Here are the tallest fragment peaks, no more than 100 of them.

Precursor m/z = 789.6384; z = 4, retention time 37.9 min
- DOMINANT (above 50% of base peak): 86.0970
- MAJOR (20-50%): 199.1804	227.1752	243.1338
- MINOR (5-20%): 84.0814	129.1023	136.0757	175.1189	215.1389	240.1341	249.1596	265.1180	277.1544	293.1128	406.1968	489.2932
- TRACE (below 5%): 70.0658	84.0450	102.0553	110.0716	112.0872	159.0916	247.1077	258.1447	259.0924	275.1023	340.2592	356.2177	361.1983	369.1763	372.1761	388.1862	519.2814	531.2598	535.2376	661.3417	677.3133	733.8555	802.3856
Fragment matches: y1 175.1189, y2 361.1983, y3 489.2932, y5 661.3417, y8^2+ 531.2598, y10^2+ 677.3133, y11^2+ 733.8555, y12^2+ 802.3856, b2 227.1752, b3 340.2592, a2 199.1804, internal LE-CO 215.1389, internal EK-H2O 240.1341, internal LE 243.1338, internal YL-CO 249.1596, internal EK 258.1447, internal EE 259.0924, internal EY-CO 265.1180, internal EY-H2O 275.1023, internal YL 277.1544, internal EY 293.1128, internal LLE 356.2177, internal LEE 372.1761, internal LEY-H2O 388.1862, internal LEY 406.1968, internal LLEY 519.2814, internal EYLE 535.2376, immonium E-H2O 84.0450, immonium K-NH3 84.0814, immonium L/I 86.0970, immonium E 102.0553, immonium H 110.0716, immonium R-NH3 112.0872, immonium Y 136.0757, immonium W 159.0916
Proposed peptides: {"LLLEYLEEKYEEHLYERDEGDKWR": "fairly high"}
Mods: none
Formula: C143H211N35O46
Theoretical neutral mass: 3154.5247 Da
Precursor mass error: -0.1 ppm
Share of listed intensity explained: 94%
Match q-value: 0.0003
From protein: Glutathione S-transferase class-mu 26 kDa isozyme (P08515)
Protein's organism: Schistosoma japonicum
Measured neutral mass: 3154.524 Da
Stretches of unproven order: E4-E12, Y15-E16, R17-E19, G20-D21

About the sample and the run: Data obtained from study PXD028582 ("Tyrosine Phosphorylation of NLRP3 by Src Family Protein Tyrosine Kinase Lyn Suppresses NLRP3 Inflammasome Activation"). Species of origin: Mus musculus. The study asks how the NLRP3 inflammasome is regulated, focusing on tyrosine phosphorylation of NLRP3 by the Src family kinase Lyn after inflammasome stimulation. Mass spectrometry was used to map phosphorylation sites on NLRP3, identifying Tyr918. Only one run is deposited, apparently from ATP-stimulated material. Protease for the digest: trypsin. Run on Q Exactive HF.